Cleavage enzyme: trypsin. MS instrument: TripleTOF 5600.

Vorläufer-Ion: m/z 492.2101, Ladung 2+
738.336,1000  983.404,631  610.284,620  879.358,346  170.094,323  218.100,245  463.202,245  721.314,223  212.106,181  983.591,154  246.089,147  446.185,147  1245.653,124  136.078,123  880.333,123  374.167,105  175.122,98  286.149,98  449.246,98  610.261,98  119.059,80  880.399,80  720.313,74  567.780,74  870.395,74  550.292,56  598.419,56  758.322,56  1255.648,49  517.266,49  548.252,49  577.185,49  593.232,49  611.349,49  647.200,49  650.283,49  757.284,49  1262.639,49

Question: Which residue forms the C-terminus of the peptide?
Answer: That is arginine (R).

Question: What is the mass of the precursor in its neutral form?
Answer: The expression (m/z − 1.00728) × 2 evaluates to 982.406 Da.

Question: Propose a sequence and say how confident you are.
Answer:
#1 NMQFC(cam)QR: confident, 98%

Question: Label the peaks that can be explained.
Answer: y1 175.122 | a2 218.100 | b2 246.089 | y2-NH3 286.149 | y3-NH3 446.185 | y3 463.202 | y4 610.284 | y5-NH3 721.314 | y5 738.336

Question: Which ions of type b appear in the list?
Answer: b2.

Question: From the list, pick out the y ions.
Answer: y1, y3, y4 and y5.

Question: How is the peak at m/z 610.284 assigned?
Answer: That's y4 at m/z 610.284, in other words the last 4 residues (FCQR), charge 1+.

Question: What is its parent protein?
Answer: Cadherin-1 (Cdh1, P09803), residues 601 to 607.